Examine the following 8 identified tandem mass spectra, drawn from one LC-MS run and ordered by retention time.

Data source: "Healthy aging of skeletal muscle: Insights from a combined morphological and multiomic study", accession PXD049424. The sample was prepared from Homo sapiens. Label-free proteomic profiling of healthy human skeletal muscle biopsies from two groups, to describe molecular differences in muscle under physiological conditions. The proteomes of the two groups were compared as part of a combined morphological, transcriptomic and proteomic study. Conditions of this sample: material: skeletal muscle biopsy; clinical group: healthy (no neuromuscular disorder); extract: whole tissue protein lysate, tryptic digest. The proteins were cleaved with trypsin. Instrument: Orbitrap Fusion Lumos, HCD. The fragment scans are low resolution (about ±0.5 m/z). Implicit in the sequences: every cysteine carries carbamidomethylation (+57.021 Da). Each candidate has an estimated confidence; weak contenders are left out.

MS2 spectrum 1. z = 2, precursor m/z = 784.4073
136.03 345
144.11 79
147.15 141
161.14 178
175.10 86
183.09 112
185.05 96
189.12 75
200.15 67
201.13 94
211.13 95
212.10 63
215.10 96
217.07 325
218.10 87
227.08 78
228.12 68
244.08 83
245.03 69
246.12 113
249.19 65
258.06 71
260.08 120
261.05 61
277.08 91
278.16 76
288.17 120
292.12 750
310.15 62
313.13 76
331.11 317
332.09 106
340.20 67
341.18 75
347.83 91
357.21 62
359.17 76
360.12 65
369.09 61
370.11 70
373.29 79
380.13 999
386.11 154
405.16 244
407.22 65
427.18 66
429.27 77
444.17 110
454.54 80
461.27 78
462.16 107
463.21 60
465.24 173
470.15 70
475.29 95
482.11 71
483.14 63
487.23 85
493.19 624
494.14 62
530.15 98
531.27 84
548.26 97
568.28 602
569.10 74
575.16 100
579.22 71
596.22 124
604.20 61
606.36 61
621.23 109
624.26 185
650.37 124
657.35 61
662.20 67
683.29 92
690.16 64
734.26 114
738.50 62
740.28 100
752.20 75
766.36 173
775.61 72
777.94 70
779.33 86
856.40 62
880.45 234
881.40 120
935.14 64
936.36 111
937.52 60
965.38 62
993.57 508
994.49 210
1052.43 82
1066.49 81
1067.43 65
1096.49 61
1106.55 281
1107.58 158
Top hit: SENMIITEYNLLK, high, 99%
Peak identities:
y8: 993.57
imm. Y: 136.03
b2: 217.07
b3: 331.11
y9: 1106.55
y7: 880.45
y8 iso1: 994.49
y9 iso1: 1107.58
y1: 147.15
y5: 650.37
y2: 260.08
y7 iso1: 881.40
b4-H2O: 444.17
b4: 462.16
b5: 575.16
y6: 779.33
y4: 487.23
y3: 373.29
b3-H2O: 313.13
a2: 189.12

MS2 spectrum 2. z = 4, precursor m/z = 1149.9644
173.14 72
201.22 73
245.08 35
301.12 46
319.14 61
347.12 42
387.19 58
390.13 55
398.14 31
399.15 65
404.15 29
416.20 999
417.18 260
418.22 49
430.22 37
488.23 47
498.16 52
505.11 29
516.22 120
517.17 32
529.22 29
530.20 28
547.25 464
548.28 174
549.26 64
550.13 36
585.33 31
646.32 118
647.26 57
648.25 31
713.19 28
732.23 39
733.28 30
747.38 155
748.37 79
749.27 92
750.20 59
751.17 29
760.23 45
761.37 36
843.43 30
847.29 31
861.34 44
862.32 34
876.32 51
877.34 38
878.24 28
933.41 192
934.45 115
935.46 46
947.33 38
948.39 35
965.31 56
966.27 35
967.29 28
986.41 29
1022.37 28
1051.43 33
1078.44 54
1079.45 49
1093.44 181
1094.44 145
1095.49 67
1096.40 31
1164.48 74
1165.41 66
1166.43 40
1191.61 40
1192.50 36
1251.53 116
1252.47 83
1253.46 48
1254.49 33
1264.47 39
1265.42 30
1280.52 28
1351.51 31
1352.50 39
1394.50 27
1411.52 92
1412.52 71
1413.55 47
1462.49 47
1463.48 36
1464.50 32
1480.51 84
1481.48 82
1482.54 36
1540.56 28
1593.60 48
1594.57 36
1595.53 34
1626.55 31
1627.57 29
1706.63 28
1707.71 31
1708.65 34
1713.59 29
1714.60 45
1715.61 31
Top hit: SLADEPFTCQDSELLCNDCYCSAFSSQCSACGETVMPGSR, high, 99%
Peak identities:
y4: 416.20
y5: 547.25
y4 iso1: 417.18
y9: 933.41
y10: 1093.44
y5 iso1: 548.28
y7: 747.38
y10 iso1: 1094.44
b5: 516.22
y6: 646.32
y12: 1251.53
y9 iso1: 934.45
y13: 1411.52
b13: 1480.51
y12 iso1: 1252.47
b13 iso1: 1481.48
y7 iso1: 748.37
y11: 1164.48
b2: 201.22
a2: 173.14
y13 iso1: 1412.52
y11 iso1: 1165.41
y4-NH3: 399.15
y3: 319.14
b4: 387.19
y6 iso1: 647.26
b5-H2O: 498.16
y8: 876.32
a5: 488.23
y3-H2O: 301.12
b7: 760.23
b8: 861.34
b11: 1264.47
y2-NH3: 245.08
b5 iso1: 517.17
b12: 1351.51
y15: 1626.55
b8-H2O: 843.43
b11 iso1: 1265.42
y5-H2O: 529.22
y15 iso1: 1627.57
y16: 1713.59
y13-NH3: 1394.50

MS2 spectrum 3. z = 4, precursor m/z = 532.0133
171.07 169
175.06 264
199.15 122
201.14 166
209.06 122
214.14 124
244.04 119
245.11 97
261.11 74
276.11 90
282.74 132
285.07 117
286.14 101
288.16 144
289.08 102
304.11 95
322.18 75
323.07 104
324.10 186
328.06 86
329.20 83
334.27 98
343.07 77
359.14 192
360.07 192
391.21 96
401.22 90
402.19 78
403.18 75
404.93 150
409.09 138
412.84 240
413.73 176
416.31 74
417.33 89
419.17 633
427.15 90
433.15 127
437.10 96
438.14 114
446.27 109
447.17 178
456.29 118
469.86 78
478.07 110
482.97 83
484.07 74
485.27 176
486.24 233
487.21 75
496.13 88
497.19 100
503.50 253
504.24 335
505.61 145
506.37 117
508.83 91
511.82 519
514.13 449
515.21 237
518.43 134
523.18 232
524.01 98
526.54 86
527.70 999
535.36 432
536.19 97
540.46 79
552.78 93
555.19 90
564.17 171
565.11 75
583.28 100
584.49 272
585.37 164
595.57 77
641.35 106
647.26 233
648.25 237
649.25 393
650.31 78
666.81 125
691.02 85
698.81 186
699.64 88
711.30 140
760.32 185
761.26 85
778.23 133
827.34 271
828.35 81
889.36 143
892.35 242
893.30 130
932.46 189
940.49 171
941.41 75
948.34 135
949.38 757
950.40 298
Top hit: QPDLFKDIVNMLM[+15.9949]HHDR, fairly high, 85% or QPDLFKDIVNM[+15.9949]LMHHDR, very low, 15%
The doubt is over which residue is modified.
Peak identities (best match):
precursor-H2O++++: 527.70
y8++: 535.36
y1: 175.06
y11++ or b12-H2O++: 698.81
y4: 564.17
y5: 711.30
y10++: 641.35
b5-H2O: 583.28
y3: 427.15
y4 iso1: 565.11

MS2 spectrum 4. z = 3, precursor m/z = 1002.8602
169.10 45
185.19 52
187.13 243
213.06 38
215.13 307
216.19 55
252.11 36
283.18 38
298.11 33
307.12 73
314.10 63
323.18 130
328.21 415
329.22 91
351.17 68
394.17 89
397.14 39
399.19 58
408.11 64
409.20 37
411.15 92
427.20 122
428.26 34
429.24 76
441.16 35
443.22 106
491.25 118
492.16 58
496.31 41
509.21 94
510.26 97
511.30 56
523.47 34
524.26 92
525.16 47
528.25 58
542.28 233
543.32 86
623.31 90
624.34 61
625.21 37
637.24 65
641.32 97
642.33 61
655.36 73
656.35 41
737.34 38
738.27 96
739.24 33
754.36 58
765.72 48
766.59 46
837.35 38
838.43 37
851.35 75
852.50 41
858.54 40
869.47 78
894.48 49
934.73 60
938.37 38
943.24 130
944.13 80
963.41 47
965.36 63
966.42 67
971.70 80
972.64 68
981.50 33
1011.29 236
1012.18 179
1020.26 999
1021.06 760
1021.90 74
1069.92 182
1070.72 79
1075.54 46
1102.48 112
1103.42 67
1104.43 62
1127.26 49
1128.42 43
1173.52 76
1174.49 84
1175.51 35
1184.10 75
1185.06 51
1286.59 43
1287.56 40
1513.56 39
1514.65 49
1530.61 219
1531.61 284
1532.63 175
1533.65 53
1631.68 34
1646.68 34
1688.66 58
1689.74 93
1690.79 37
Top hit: TIIVDVLDVPGPVGTPFLAHNLTNESCK, high, 99%
Peak identities:
y19++: 1020.26
b3: 328.21
b2: 215.13
a2: 187.13
b5: 542.28
y13: 1530.61
y17++: 943.24
b4: 427.20
y9: 1102.48
b6: 641.32
y6: 738.27
b5-H2O: 524.26
b6-H2O: 623.31
y3: 394.17
b5 iso1: 543.32
y22-H2O++: 1174.49
y18++: 971.70
b8: 869.47
y10: 1173.52
y7: 851.35
y2: 307.12
y9 iso1: 1103.42
y5: 637.24
y8: 965.36
b7: 754.36
y16++: 894.48
y11: 1286.59
y7 iso1: 852.50
y11 iso1: 1287.56
y14: 1631.68
b4 iso1: 428.26
y6 iso1: 739.24

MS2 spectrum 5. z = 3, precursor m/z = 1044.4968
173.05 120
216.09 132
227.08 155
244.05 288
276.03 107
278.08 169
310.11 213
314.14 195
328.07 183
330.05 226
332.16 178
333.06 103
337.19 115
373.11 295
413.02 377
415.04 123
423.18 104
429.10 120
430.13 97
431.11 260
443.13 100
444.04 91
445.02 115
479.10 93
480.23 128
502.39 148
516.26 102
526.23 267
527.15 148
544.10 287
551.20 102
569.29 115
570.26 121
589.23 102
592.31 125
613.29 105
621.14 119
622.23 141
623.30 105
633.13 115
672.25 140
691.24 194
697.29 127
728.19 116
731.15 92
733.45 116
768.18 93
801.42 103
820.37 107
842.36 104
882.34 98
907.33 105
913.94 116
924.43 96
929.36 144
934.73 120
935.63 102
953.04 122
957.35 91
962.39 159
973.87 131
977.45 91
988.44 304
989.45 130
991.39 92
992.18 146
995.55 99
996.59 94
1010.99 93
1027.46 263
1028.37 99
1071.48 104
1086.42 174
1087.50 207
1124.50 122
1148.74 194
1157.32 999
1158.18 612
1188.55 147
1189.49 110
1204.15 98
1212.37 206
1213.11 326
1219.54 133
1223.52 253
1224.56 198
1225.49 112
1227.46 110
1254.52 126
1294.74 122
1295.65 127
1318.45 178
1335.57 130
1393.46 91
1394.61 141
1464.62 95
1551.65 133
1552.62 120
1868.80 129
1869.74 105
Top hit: NEEIDEM[+15.9949]IKEAPGPINFTVFLTM[+15.9949]FGEK, fairly high, 90%
Peak identities:
y8: 988.44
b3: 373.11
b2: 244.05
y9: 1087.50
y5++: 314.14
b11: 1318.45
a8: 962.39
y10: 1188.55
a10: 1219.54
b14-H2O: 1551.65
a2: 216.09
y8 iso1: 989.45
y11: 1335.57
y4: 480.23
b14-H2O iso1: 1552.62
y10 iso1: 1189.49
y2: 276.03
y16++: 907.33
b15++: 842.36
y19++: 1071.48

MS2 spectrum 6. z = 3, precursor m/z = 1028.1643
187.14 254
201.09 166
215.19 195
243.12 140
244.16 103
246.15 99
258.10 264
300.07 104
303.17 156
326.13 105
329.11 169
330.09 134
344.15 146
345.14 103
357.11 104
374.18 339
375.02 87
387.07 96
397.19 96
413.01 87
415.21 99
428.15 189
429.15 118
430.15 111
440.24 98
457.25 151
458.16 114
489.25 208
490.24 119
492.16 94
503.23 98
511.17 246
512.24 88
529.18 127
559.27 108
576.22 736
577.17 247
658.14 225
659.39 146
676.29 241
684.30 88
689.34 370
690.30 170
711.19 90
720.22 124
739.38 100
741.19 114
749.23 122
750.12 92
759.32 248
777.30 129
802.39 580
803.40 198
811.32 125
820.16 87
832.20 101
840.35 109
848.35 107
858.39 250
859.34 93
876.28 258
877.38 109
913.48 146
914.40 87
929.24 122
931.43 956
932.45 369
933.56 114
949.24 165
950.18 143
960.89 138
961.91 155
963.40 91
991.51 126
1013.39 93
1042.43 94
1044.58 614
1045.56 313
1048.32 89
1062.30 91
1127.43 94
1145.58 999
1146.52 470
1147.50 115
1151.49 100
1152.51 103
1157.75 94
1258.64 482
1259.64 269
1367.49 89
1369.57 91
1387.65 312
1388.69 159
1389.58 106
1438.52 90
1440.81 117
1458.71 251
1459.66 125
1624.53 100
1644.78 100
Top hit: VGEAATFTVDCSEAGEAELTIEILSDAGVK, high, 99%
Peak identities:
y11: 1145.58
y9: 931.43
y6: 576.22
y10: 1044.58
y8: 802.39
y12: 1258.64
y11 iso1: 1146.52
y7: 689.34
y9 iso1: 932.45
y4: 374.18
y10 iso1: 1045.56
y13: 1387.65
y12 iso1: 1259.64
a3: 258.10
b9: 876.28
y14: 1458.71
y17++ or b9-H2O: 858.39
b8-H2O: 759.32
y6 iso1: 577.17
b6-H2O: 511.17
b7: 676.29
y5: 489.25
y8 iso1: 803.40
b5: 428.15
y7 iso1: 690.30
a4: 329.11
y13 iso1: 1388.69
y3: 303.17
b8: 777.30
b6: 529.18
b10: 991.51
y14 iso1: 1459.66
b9 iso1: 877.38
b17++ or a9: 848.35
b4: 357.11
b11: 1151.49
b16: 1624.53
y16: 1644.78
b15-H2O++: 739.38
y2: 246.15
a10: 963.40
b14: 1438.52
b13: 1367.49
b6-H2O iso1: 512.24
y4 iso1: 375.02

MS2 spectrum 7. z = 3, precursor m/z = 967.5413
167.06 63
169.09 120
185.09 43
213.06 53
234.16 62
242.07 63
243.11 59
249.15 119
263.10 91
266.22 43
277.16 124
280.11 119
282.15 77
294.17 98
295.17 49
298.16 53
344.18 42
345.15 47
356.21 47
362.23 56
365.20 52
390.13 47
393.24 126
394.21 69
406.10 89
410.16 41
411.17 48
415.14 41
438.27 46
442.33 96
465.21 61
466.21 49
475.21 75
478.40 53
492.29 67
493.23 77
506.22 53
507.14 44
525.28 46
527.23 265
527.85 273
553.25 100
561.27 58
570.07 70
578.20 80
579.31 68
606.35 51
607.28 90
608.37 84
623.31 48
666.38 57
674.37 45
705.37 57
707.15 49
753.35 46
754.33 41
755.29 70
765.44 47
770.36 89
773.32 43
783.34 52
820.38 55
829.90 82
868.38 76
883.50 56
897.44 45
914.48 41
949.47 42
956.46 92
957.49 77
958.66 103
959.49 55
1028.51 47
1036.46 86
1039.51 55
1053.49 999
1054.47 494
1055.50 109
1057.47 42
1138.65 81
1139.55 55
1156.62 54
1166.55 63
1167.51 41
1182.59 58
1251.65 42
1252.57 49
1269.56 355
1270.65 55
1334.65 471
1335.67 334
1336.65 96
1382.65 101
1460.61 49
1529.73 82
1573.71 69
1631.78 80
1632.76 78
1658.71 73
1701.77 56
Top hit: IQNPVAFLSSVLPSLPAIPPTNAMGLPR, fairly high, 90%
Peak identities:
y10: 1053.49
y10 iso1: 1054.47
y13: 1334.65
b12: 1269.56
y13 iso1: 1335.67
y10++: 527.23
y4 or b8++: 442.33
y9: 956.46
b7: 770.36
y10-NH3: 1036.46
b11-H2O: 1138.65
y16: 1631.78
y16 iso1: 1632.76
y11: 1166.55
b2: 242.07
b8: 883.50
b10-H2O: 1039.51
b12 iso1: 1270.65
b11: 1156.62
b6-NH3: 606.35
b6: 623.31
b3: 356.21
b7-NH3: 753.35
b12-H2O: 1251.65
b10: 1057.47
y11 iso1: 1167.51

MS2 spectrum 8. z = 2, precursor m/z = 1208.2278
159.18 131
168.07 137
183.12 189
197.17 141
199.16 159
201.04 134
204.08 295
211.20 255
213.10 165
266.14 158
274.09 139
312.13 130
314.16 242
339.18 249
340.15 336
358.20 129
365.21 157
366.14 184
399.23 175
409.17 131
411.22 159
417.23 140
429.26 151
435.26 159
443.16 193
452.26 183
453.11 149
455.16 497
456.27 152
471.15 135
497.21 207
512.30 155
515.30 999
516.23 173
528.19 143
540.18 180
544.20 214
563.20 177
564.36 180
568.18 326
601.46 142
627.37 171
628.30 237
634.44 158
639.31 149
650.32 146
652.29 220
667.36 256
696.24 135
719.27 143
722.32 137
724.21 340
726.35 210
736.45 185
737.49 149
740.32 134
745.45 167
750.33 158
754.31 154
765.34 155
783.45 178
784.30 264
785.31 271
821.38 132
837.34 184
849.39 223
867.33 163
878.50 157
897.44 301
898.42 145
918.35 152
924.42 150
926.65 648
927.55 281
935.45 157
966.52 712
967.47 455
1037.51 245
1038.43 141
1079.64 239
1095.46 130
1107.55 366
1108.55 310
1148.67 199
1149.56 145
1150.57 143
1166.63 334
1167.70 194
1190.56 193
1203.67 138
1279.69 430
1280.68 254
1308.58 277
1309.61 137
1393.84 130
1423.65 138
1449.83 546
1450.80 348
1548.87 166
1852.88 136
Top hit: SLVPLEDLVGIISLPLQIPTLGK, high, 99%
Peak identities:
y5: 515.30
y9 or b9: 966.52
y14: 1449.83
y12: 1279.69
y14 iso1: 1450.80
y11: 1166.63
y2: 204.08
y12 iso1: 1280.68
y10: 1079.64
y6: 628.30
b8-H2O: 849.39
a7: 726.35
y5-H2O: 497.21
y11-H2O: 1148.67
y11 iso1: 1167.70
b2-H2O: 183.12
y5 iso1: 516.23
y15: 1548.87
b8: 867.33
b7: 754.31
b6: 639.31
y11-H2O iso1: 1149.56
b2: 201.04